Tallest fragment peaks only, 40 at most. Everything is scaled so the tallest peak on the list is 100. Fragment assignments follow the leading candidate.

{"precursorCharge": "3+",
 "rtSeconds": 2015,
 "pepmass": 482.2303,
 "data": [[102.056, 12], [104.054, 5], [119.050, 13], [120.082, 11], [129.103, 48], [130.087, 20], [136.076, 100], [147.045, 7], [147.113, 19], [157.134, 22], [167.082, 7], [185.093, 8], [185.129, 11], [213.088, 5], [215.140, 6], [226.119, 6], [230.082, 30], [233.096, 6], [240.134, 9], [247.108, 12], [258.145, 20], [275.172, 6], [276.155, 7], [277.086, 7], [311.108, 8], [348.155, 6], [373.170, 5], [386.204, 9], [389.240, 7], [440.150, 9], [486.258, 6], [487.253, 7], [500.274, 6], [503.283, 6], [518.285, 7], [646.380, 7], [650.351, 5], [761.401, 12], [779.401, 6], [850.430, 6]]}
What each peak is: 147.113 -> y1 +K | 276.155 -> y2 +E | 389.240 -> y3 +I | 518.285 -> y4 +E | 646.380 -> y5 +K | 761.401 -> y6 +D | 311.108 -> b2 +YM(+15.99) | 440.150 -> b3 +E | 129.103 -> y1-H2O | 130.087 -> y1-NH3 | 258.145 -> y2-H2O | 500.274 -> y4-H2O | 247.108 -> b2-CH4SO | 277.086 -> internal M(+15.99)E | 373.170 -> internal DKE | 486.258 -> internal IDKE | 102.056 -> imm E | 104.054 -> imm M | 136.076 -> imm Y
ID: YM(+15.99)EMIDKEIEK 98%
Precursor mass error: +4.5 ppm
Intensity explained: 62%
Measured neutral mass: 1443.669 Da
Further peaks fit a co-eluting peptide: LAEFVEQK, charge 2, m/z 482.26; its peaks: 185.129 -> b2 | 275.172 -> y2 | 503.283 -> y4 | 650.351 -> y5 | 779.401 -> y6 | 850.430 -> y7

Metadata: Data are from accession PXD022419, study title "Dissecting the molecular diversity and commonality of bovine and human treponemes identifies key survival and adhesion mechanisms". Recorded for this sample: material: cell pellet. Proteins were cut into peptides with trypsin. Acquisition instrument: Q Exactive.